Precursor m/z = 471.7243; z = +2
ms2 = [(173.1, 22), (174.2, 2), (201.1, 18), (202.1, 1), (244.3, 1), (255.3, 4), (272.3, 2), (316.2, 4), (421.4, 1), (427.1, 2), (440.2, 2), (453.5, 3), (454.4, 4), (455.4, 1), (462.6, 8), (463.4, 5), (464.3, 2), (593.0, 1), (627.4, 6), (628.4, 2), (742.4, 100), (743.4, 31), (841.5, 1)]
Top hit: TVDYESTK
P(correct): 99%
Lower-ranked matches: none found
PTMs: none
Theoretical neutral mass: 941.4342 Da
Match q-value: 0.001
Order not fixed by the main ion series: T1-V2, Y4-K8
Fragment ions: a_2 (173.1), b_2 (201.1), b_3 (316.2), y_5 (627.4), y_5 13C (628.4), y_6 (742.4), y_6 13C (743.4)

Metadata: The study covers Bathymodiolus thermophilus and Bathymodiolus azoricus. Experimental condition: material: gill tissue. Digestion protease: trypsin. The fragment scans are low resolution (about ±0.5 m/z).